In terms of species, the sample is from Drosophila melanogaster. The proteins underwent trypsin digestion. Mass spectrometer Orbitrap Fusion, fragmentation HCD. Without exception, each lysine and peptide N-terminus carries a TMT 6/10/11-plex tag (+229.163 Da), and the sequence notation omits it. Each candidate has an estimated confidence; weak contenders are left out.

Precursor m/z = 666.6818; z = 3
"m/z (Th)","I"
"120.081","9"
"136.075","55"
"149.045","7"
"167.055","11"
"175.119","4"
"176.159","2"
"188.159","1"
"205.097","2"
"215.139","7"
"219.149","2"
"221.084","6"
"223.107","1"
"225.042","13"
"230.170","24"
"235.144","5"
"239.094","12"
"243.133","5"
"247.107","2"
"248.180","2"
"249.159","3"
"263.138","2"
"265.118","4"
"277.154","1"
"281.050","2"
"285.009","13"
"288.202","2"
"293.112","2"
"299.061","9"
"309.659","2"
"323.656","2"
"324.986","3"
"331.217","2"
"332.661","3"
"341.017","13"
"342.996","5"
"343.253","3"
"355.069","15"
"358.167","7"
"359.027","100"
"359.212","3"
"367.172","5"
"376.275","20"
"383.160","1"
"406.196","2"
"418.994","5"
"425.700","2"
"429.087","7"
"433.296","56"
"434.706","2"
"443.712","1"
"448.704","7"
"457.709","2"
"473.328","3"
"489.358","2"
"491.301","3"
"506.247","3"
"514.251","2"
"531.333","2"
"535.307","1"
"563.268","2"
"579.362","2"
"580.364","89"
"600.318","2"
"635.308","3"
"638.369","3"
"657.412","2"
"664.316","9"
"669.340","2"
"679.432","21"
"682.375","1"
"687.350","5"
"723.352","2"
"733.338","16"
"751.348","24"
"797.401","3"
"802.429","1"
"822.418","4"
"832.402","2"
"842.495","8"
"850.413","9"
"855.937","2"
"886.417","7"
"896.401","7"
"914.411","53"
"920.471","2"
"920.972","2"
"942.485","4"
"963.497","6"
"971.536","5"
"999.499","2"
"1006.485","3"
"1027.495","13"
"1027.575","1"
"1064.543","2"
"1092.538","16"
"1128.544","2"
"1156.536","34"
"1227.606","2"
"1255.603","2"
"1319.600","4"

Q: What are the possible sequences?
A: EM[Oxidation]GTSYIEYVFGK (0.99)

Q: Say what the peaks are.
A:
ion	m/z
y3	580.364
y2	433.296
imm. Y	136.075
b6	914.411
b8	1156.536
tag ion	230.170
b5	751.348
y4	679.432
y1	376.275
b5-H2O	733.338
b8-CH4SO	1092.538
b7	1027.495
b4	664.316
b6-CH4SO	850.413
imm. F	120.081
y5	842.495
a6	886.417
int. IE-CO	215.139
b6-H2O	896.401
b7-CH4SO	963.497
int. IE	243.133
b5-CH4SO	687.350
int. YV-CO	235.144
y6	971.536
int. EY-CO	265.118
b9	1319.600
int. YI-CO	249.159
b1	359.212
b2	506.247
b9-CH4SO	1255.603
a1	331.217
int. EY	293.112
a8	1128.544
a7	999.499
int. YIE	406.196
int. FG	205.097
b3	563.268
b4-CH4SO	600.318
a5	723.352
int. YV	263.138
int. YI	277.154

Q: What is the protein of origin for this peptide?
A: Cytochrome P450 4p1 (Cyp4p1, Q9V558), residues 79 to 91.

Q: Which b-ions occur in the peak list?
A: b1, b2, b3, b4, b5, b6, b7, b8 and b9.